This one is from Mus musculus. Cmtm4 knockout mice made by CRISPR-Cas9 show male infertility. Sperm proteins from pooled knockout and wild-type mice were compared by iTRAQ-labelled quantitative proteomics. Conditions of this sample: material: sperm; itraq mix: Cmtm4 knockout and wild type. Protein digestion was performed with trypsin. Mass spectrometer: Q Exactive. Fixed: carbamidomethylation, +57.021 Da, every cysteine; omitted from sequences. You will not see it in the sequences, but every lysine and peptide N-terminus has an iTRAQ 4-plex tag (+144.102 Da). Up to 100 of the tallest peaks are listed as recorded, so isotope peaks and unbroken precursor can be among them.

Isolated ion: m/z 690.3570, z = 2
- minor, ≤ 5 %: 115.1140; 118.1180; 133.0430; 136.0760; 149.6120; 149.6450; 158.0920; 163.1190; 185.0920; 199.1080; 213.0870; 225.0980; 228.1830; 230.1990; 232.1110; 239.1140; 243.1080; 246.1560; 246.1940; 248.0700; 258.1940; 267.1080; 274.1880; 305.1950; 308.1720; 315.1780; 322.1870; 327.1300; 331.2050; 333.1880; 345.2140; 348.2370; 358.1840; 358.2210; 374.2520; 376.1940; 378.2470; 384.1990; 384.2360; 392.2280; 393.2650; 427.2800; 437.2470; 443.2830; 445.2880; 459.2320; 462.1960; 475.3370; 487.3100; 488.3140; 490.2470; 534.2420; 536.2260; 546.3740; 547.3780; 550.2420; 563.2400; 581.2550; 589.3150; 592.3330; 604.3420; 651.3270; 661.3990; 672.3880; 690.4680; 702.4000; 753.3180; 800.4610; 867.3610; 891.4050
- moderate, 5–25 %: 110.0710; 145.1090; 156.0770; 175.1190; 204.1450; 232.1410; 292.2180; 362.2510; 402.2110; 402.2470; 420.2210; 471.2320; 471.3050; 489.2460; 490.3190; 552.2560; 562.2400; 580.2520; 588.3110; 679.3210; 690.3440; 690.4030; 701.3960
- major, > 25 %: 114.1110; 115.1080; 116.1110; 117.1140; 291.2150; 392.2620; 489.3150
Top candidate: STSCVPDPTK
Certainty: 0.99
Molecular formula: C52[13C]6H98N14[15N]2O20S; Intensity explained: 73%; Cleavages seen: 9 of 9; Precursor neutral mass: 1378.699 Da; Stretches of unproven order: none
Explained peaks: reporter (114.11), reporter (115.11), reporter (115.11), reporter (116.11), reporter (117.11), reporter 13C (118.12), imm(C(cam)) (133.04), cleaved tag (145.11), internal PD-CO (185.09), internal PT (199.11), a1 (204.15), internal PD (213.09), b1 (232.14), internal SC (248.07), y1-NH3 (274.19), y1 (291.22), y1 13C (292.22), a2 (305.20), b2-H2O (315.18), b2 (333.19), y2-H2O (374.25), a3 (392.23), y2 (392.26), y2 13C (393.27), b3-H2O (402.21), b3 (420.22), y3-H2O (471.31), y3 (489.32), y3 13C (490.32), a4 (552.26), b4-H2O (562.24), b4-H2O 13C (563.24), b4 (580.25), b4 13C (581.26), y4 (604.34), a5 (651.33), b5 (679.32), y5 (701.40), y5 13C (702.40), y6 (800.46), b7 (891.41)